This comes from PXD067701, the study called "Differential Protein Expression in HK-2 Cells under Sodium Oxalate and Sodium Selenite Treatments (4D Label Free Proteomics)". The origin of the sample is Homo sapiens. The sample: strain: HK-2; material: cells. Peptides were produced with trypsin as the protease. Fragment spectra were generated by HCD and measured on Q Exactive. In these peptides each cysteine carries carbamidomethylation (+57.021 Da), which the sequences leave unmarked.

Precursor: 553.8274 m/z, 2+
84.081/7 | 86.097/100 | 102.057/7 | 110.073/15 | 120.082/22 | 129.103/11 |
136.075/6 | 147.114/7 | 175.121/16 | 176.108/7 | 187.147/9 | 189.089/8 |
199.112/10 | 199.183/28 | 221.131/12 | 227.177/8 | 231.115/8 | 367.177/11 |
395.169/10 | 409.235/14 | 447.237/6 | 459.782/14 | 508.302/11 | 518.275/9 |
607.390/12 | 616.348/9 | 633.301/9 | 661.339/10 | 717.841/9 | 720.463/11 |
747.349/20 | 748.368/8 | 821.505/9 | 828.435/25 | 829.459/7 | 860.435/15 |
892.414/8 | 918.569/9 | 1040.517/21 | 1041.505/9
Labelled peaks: 86.097: L/I immonium, 175.121: y1+, 110.073: H immonium, 409.235: y3+, 459.782: y8++, 607.390: internal PTLVVP, 508.302: y4+, 720.463: y6+, 821.505: y7+, 918.569: y8+, 189.089: b2+
Best candidate: STPTLVVPHR - 0.99
PTMs: none
Theoretical neutral mass: 1105.6244 Da
Mass error: +14.3 ppm
Backbone bonds with an ion: 6 of 9
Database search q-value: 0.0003
Source protein: Nucleoprotein TPR (TPR, P12270)
Residues: 2136-2145
Precursor neutral mass: 1105.640 Da
Stretches of unproven order: S1-T2, L5-V6, P8-H9